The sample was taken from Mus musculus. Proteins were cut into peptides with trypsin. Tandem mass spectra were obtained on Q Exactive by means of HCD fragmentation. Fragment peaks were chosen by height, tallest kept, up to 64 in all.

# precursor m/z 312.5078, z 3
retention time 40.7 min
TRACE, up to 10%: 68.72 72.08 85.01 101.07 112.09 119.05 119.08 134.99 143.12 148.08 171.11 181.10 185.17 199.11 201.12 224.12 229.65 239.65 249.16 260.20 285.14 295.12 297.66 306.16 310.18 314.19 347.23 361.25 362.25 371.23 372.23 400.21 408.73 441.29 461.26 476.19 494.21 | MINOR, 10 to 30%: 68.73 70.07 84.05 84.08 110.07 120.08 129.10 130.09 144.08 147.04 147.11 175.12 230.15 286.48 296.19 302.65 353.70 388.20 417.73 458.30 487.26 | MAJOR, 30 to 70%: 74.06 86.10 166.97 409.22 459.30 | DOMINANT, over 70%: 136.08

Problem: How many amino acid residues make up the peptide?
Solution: 7 amino acid residues.

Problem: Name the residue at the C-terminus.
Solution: Arginine (R).

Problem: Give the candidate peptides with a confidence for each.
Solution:
1. TQDLFRR 0.98

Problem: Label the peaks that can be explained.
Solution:
74.06 → a1
84.05 → immonium Q-NH3
86.10 → immonium L/I
101.07 → immonium Q
112.09 → immonium R-NH3
120.08 → immonium F
175.12 → y1
239.65 → y3++
296.19 → y4++
314.19 → y2-NH3
353.70 → y5++
408.73 → y6-H2O++
409.22 → y6-NH3++
417.73 → y6++
461.26 → y3-NH3